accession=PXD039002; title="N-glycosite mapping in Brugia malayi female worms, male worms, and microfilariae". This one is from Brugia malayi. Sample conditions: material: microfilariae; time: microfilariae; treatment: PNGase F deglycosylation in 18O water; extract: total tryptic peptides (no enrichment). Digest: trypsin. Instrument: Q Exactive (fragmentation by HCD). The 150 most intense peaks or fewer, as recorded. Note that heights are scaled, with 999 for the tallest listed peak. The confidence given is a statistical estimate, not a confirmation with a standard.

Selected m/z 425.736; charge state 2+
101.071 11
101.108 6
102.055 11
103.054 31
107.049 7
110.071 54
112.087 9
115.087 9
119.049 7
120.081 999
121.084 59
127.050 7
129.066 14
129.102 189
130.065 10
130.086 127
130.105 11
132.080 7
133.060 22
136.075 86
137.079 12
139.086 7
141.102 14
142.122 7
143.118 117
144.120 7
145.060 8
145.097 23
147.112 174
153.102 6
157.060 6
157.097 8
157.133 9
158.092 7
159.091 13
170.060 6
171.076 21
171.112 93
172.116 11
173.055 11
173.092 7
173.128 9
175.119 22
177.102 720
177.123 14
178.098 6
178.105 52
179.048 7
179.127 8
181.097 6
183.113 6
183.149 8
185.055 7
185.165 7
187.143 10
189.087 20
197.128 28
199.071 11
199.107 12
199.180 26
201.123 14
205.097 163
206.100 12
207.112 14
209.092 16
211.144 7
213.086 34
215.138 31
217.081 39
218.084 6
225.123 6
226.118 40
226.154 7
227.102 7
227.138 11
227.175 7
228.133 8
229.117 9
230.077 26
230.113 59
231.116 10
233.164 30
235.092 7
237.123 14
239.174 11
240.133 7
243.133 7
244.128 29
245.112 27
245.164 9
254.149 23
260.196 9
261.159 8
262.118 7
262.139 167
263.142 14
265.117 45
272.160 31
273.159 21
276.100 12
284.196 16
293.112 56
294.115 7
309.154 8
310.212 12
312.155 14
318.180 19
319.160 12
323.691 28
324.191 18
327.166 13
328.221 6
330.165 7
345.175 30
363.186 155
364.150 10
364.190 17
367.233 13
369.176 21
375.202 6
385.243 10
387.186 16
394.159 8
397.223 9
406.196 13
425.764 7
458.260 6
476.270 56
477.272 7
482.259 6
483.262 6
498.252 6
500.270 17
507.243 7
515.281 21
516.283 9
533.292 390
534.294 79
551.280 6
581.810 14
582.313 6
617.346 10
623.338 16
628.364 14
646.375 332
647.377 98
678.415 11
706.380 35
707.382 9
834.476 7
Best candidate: GFLGLTDK [very strong]
Peak labels:
- 101.11: K immonium
- 120.08: F immonium
- 121.08: F immonium iso1
- 129.10: y1-H2O
- 130.09: y1-NH3
- 130.11: y1-H2O iso1
- 143.12: int(LG-CO)
- 144.12: int(LG-CO) iso1
- 147.11: y1
- 171.11: int(LG)
- 172.12: int(LG) iso1
- 177.10: a2
- 178.11: a2 iso1
- 187.14: int(LT-CO)
- 189.09: int(TD-CO)
- 197.13: int(LT-H2O)
- 199.07: int(TD-H2O)
- 205.10: b2
- 206.10: b2 iso1
- 215.14: int(LT)
- 217.08: int(TD)
- 218.08: int(TD) iso1
- 233.16: int(FL-CO)
- 244.13: y2-H2O
- 245.11: y2-NH3
- 254.15: int(GLT-H2O)
- 261.16: int(FL)
- 262.14: y2
- 263.14: y2 iso1
- 272.16: int(GLT)
- 284.20: int(LGL)
- 312.16: int(LTD-H2O)
- 318.18: b3
- 323.69: y6++
- 324.19: y6++ iso1
- 330.17: int(LTD)
- 345.18: y3-H2O
- 363.19: y3
- 364.19: y3 iso1
- 375.20: b4
- 385.24: int(LGLT)
- 387.19: int(GLTD)
- 397.22: y7++
- 458.26: y4-H2O
- 476.27: y4
- 477.27: y4 iso1
- 515.28: y5-H2O
- 516.28: y5-H2O iso1
- 533.29: y5
- 534.29: y5 iso1
- 628.36: y6-H2O
- 646.38: y6
- 647.38: y6 iso1